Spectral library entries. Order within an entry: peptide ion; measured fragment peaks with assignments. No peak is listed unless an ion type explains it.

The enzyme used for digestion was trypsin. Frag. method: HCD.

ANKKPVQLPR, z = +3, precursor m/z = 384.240
709.436: 1.000 "y6", 175.119: 0.712 "y1", 272.172: 0.362 "y2", 513.315: 0.359 "y4", 255.146: 0.191 "y2-17",
158.093: 0.155 "a2", 496.288: 0.130 "y4-17", 101.071: 0.123 "imm(Q)", 612.383: 0.108 "y5", 169.061: 0.105 "b2-17",
325.188: 0.097 "PVQ internal", 355.220: 0.087 "y6^2+", 692.408: 0.082 "y6-17", 360.561: 0.078 "y9^3+", 837.532: 0.076 "y7",
419.268: 0.076 "y7^2+", 186.087: 0.069 "b2"
Confidence in the match: near certain

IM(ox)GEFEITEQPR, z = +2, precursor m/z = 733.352
1205.580: 1.000 "y10", 1019.517: 0.513 "y8", 630.321: 0.416 "y5", 872.448: 0.366 "y7", 743.404: 0.327 "y6",
261.127: 0.229 "b2", 175.119: 0.192 "y1", 334.106: 0.190 "M(ox)GE internal", 197.129: 0.185 "b2-64", 205.064: 0.159 "M(ox)G internal",
120.081: 0.133 "imm(F)", 400.230: 0.130 "y3", 318.148: 0.127 "b3", 272.172: 0.125 "y2", 701.357: 0.118 "parent-64^2+",
1148.560: 0.098 "y9", 1187.562: 0.093 "y10-18", 529.271: 0.088 "y4", 919.431: 0.072 "b8-18", 254.149: 0.068 "b3-64",
1188.549: 0.057 "y10-17", 1289.609: 0.037 "y11-64 isotope", 447.191: 0.035 "b4", 1288.613: 0.034 "y11-64", 255.145: 0.033 "y2-17"
Confidence in the match: near certain

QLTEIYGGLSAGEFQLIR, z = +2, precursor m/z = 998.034
1410.737: 1.000 "y13", 1247.673: 0.917 "y12", 1020.547: 0.460 "y9", 175.119: 0.363 "y1", 1190.653: 0.354 "y11",
214.154: 0.345 "a2", 472.239: 0.294 "b4", 326.170: 0.291 "b3-17", 242.149: 0.272 "b2", 933.518: 0.255 "y8",
231.097: 0.254 "TE internal", 1524.822: 0.245 "y14 isotope", 454.231: 0.241 "b4-18", 862.484: 0.240 "y7", 197.128: 0.228 "LT-18 internal",
989.521: 0.211 "parent-17^2+", 1523.818: 0.210 "y14", 455.213: 0.181 "b4-17", 344.181: 0.177 "LTE internal", 1754.906: 0.171 "y16 isotope",
989.021: 0.155 "parent-18^2+", 120.081: 0.153 "imm(F)", 676.414: 0.145 "y5", 215.139: 0.129 "LT internal", 1753.904: 0.117 "y16",
213.086: 0.077 "TE-18 internal", 1133.629: 0.076 "y10", 343.198: 0.074 "b3", 136.076: 0.069 "imm(Y)", 1652.866: 0.063 "y15",
224.139: 0.062 "b2-18", 567.314: 0.062 "y10^2+", 243.133: 0.060 "EI internal", 585.326: 0.057 "b5"
Confidence in the match: near certain

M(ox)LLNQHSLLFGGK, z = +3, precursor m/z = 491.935
120.081: 1.000 "imm(F)", 129.102: 0.752 "y1-18", 110.072: 0.719 "imm(H)", 186.124: 0.542 "y2-18", 721.426: 0.483 "y7",
261.156: 0.459 "y3", 233.132: 0.442 "a2", 147.113: 0.436 "y1", 408.224: 0.432 "y4", 130.086: 0.227 "y1-17",
521.310: 0.207 "y5", 858.480: 0.175 "y8", 634.392: 0.164 "y6", 261.127: 0.145 "b2", 204.134: 0.144 "y2",
550.795: 0.134 "y10^2+", 429.744: 0.129 "y8^2+", 391.197: 0.126 "y4-17", 197.128: 0.124 "b2-64"
Confidence in the match: near certain

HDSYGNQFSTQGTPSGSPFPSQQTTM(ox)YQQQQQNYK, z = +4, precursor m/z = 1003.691
802.310: 1.000 "b7", 949.377: 0.553 "b8", 573.266: 0.505 "PSGSPF internal", 120.081: 0.474 "imm(F)", 808.392: 0.416 "y6",
1036.412: 0.407 "b9", 552.277: 0.394 "y4", 424.219: 0.388 "y3", 147.113: 0.378 "y1", 1227.569: 0.346 "y9",
936.451: 0.335 "y7", 329.145: 0.299 "PSGS internal", 919.429: 0.291 "y7-17", 680.338: 0.280 "y5", 1064.515: 0.171 "y8",
1322.539: 0.158 "b12", 1423.583: 0.150 "b13", 1295.088: 0.149 "y22^2+", 674.249: 0.147 "b6", 310.177: 0.147 "y2",
401.660: 0.145 "b7^2+", 136.076: 0.142 "imm(Y)", 253.093: 0.141 "b2", 1405.579: 0.137 "b13-18", 1137.456: 0.127 "b10",
662.274: 0.125 "b12^2+ isotope", 661.774: 0.121 "b12^2+", 1131.014: 0.118 "y18^2+", 475.193: 0.117 "b8^2+", 441.209: 0.110 "PSQQ internal",
1119.451: 0.106 "b10-18", 287.135: 0.100 "TQG internal", 129.102: 0.100 "y1-18", 130.086: 0.093 "y1-17", 185.092: 0.092 "PS internal",
340.126: 0.092 "b3", 101.071: 0.089 "imm(Q)", 257.124: 0.089 "QQ internal"
Confidence in the match: near certain